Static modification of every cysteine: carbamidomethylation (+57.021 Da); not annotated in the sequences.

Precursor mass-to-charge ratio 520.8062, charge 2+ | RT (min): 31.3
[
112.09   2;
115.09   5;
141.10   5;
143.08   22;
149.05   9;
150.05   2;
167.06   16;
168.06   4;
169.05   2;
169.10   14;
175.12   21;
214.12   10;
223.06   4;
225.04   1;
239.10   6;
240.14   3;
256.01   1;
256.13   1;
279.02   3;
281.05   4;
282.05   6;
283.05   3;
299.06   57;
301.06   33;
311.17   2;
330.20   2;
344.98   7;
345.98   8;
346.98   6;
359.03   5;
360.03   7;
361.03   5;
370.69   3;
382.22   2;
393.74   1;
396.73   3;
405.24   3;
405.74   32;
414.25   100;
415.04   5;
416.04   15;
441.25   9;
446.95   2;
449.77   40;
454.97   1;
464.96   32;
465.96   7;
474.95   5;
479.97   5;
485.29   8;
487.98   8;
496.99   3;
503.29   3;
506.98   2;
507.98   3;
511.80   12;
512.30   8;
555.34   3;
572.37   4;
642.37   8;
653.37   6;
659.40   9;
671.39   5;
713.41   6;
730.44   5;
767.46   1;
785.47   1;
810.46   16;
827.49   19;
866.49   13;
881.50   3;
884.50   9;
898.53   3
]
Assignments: 112.09 is imm(R-17) | 115.09 is a(2) | 141.10 is internal AP-28 | 143.08 is b(2) | 169.10 is internal AP | 175.12 is y(1) | 214.12 is b(3) | 240.14 is internal AAP | 256.13 is internal PAS | 311.17 is b(4) | 330.20 is y(6)^2 | 405.24 is y(8)-18^2 | 405.74 is y(8)-17^2 | 414.25 is y(8)^2 | 441.25 is y(9)-17^2 | 449.77 is y(9)^2 | 485.29 is y(10)^2 | 511.80 is precursor-18^2 | 512.30 is precursor-17^2 | 555.34 is y(5)-17 | 572.37 is y(5) | 642.37 is y(6)-17 | 659.40 is y(6) | 713.41 is y(7)-17 | 730.44 is y(7) | 810.46 is y(8)-17 | 827.49 is y(8) | 866.49 is b(10) | 881.50 is y(9)-17 | 898.53 is y(9)
First choice: AAAPASGALRR (prob. 0.99)
PTMs: none
Intensity explained: 56%
Cleavages seen: 7 of 10
Protein: ATP synthase F(1) complex subunit beta, mitochondrial (ATP5F1B, P06576)
Position in protein: 9-19
Taxon: Homo sapiens
Measured neutral mass: 1039.598 Da
Order taken from the database: G7-R10

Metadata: The sample was taken from Homo sapiens. Precursors were fragmented using HCD.